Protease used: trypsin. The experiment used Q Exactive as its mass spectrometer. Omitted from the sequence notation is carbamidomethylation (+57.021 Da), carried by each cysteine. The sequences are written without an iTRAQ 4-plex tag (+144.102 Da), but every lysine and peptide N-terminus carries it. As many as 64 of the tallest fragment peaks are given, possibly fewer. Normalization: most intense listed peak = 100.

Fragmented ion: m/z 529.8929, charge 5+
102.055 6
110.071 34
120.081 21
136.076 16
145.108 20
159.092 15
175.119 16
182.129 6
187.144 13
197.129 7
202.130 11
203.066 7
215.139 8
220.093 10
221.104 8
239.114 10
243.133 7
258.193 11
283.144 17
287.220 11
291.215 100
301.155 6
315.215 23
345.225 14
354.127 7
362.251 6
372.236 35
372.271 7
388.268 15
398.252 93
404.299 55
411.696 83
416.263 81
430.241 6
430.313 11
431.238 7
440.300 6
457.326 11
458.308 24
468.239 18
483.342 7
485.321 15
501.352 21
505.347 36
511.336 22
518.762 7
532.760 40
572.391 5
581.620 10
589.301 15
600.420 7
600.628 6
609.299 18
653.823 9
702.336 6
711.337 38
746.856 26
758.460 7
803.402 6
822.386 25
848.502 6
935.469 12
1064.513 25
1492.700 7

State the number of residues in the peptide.
It contains 20 residues.

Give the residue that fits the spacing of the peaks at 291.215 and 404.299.
Delta = 113.084; match: leucine or isoleucine (L/I) (residue mass 113.084).

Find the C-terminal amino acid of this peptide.
Lysine, written K.

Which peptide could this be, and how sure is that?
  RYNEDLELEDAIHTAILTLK (0.99)

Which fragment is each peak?
102.06 E immonium, 110.07 H immonium, 136.08 Y immonium, 145.11 whole tag, 187.14 int(LT-CO), 197.13 int(LT-H2O), 215.14 int(LT), 221.10 int(HT-H2O), 239.11 int(HT), 243.13 int(LE), 291.22 y1, 404.30 y2, 411.70 b5 2+, 468.24 b6 2+, 505.35 y3, 532.76 b7 2+, 581.62 b13 3+, 589.30 b8 2+, 600.42 y4-H2O, 653.82 b9 2+, 702.34 b10-H2O 2+, 711.34 b10 2+, 746.86 b11 2+, 803.40 b12 2+, 822.39 b5, 935.47 b6, 1064.51 b7, 1492.70 b11